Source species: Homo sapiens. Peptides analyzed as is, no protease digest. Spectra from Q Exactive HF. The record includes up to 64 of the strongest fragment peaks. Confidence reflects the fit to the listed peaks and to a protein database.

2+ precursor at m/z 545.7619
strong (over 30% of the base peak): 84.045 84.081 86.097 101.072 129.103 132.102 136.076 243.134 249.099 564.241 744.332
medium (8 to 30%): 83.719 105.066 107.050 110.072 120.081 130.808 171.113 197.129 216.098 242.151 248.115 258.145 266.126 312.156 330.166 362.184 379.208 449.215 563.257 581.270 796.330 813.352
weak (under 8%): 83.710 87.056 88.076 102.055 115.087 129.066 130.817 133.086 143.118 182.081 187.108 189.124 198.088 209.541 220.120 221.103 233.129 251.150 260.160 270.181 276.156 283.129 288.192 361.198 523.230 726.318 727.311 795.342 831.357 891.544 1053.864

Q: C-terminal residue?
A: That is leucine or isoleucine (L/I).

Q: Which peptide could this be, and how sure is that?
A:
#1 QHLSDYSQL - 99%

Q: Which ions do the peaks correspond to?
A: 84.045 Imm-Q-NH3; 86.097 Imm-L/I; 101.072 a1+; 110.072 Imm-H; 132.102 y1+; 136.076 Imm-Y; 198.088 internal SQ-H2O; 216.098 internal SQ; 242.151 y2-H2O+; 243.134 y2-NH3+; 248.115 b2-H2O+; 249.099 b2-NH3+; 251.150 internal HL; 260.160 y2+; 266.126 b2+; 330.166 y3-NH3+; 361.198 b3-H2O+; 362.184 b3-NH3+; 379.208 b3+; 449.215 b4-NH3+; 563.257 b5-H2O+; 564.241 b5-NH3+; 581.270 b5+; 726.318 b6-H2O+; 727.311 b6-NH3+; 744.332 b6+; 813.352 b7-H2O+; 831.357 b7+

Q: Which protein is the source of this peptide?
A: F-box only protein 34 (FBXO34, Q9NWN3), residues 489 to 497.